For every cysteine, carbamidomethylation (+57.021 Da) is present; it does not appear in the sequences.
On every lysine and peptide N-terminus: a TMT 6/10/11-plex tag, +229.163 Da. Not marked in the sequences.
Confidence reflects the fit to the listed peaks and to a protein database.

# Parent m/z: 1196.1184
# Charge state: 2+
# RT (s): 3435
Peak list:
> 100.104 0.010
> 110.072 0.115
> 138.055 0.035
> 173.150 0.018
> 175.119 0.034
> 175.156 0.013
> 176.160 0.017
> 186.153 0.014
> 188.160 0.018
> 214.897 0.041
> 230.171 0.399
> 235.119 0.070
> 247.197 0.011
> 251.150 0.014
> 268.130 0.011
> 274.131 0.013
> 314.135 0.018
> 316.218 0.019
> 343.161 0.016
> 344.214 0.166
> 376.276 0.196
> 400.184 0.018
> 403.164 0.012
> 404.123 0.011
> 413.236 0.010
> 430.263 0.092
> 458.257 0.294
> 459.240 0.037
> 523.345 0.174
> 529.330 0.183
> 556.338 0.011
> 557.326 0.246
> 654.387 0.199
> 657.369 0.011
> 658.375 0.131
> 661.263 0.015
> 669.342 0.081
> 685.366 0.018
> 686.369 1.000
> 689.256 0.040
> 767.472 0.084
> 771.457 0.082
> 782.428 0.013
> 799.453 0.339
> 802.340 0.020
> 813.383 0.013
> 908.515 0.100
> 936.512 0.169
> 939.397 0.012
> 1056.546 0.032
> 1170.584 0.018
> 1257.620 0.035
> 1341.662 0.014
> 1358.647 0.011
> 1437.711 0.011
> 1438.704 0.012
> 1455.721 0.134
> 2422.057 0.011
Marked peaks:
m/z 376.28: y1+ +K
m/z 523.35: y2+ +F
m/z 654.39: y3+ +M
m/z 767.47: y4+ +I
m/z 1056.55: y6+ +CE
m/z 1170.58: y7+ +N
m/z 1257.62: y8+ +S
m/z 1455.72: y10+ +PT
m/z 344.21: b1+ +N
m/z 458.26: b2+ +N
m/z 557.33: b3+ +V
m/z 686.37: b4+ +E
m/z 799.45: b5+ +I
m/z 936.51: b6+ +H
m/z 1437.71: y10-H2O+
m/z 1438.70: y10-NH3+
m/z 669.34: b4-NH3+
m/z 782.43: b5-NH3+
m/z 316.22: a1+
m/z 430.26: a2+
m/z 529.33: a3+
m/z 658.38: a4+
m/z 771.46: a5+
m/z 908.52: a6+
m/z 235.12: int(HP)
m/z 251.15: int(IH)
m/z 343.16: int(NVE)
m/z 400.18: int(PTSN)
m/z 403.16: int(CEI)
m/z 404.12: int(NCE)
m/z 689.26: int(PTSNCE)
m/z 110.07: immonium H
m/z 230.17: whole tag
Interpretation: NNVEIHPTSNCEIMFK - 99%
Mods: only the fixed ones; Elemental formula: C98[13C]8H169N25[15N]2O31S2; Error: +3.9 ppm; Matched intensity: 91%; Backbone bonds with an ion: 13 of 15; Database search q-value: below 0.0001; Taxon: Mus musculus; Order not fixed by the main ion series: P7-T8, C11-E12

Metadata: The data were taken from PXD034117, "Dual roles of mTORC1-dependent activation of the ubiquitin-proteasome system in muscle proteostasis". The sample is from Mus musculus. Recorded for this sample: material: skeletal muscle. The peptides come from proteins digested with trypsin. Instrument: Q Exactive HF.